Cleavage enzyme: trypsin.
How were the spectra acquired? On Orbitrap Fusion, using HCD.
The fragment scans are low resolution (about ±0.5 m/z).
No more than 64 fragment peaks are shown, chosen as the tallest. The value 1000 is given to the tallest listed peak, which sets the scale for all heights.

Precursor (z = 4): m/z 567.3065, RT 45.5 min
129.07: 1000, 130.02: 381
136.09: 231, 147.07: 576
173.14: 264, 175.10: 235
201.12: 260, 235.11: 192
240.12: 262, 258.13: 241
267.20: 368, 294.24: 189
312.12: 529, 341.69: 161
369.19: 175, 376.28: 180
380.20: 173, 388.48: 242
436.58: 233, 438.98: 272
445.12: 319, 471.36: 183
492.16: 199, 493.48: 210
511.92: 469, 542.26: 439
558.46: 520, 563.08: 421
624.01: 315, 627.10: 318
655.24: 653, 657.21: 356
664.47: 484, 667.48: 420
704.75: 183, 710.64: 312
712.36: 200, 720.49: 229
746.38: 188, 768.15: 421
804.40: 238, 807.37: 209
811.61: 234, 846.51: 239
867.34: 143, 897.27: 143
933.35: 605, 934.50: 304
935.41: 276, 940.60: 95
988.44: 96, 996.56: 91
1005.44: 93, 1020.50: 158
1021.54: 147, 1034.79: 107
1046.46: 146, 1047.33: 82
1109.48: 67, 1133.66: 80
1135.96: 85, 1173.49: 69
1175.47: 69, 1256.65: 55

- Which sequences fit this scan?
  HELLRVQEQLSSAEKELEK (confidence 99%)

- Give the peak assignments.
  129.07 = y1-H2O, 147.07 = y1, 258.13 = y2-H2O, 267.20 = b2, 380.20 = b3, 388.48 = y6++, 438.98 = b7++, 558.46 = b9-H2O++ or y10-H2O++, 563.08 = prec-H2O++++, 624.01 = b10++, 664.47 = b17+++, 667.48 = b11++ or y17+++, 710.64 = y18+++ or b12++, 720.49 = a6, 746.38 = b13++, 846.51 = y7, 933.35 = y8, 934.50 = y8 isotope, 988.44 = b8-NH3, 1005.44 = b8, 1020.50 = y9, 1133.66 = y10 or b9

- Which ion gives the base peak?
  For m/z 129.07, the assignment is y1-H2O: the last residue (K), charge 1+ after loss of water.

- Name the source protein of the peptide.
  Leucine zipper transcription factor-like protein 1 (XELAEV_18031302mg, A0A974HFM3), residues 245 to 263.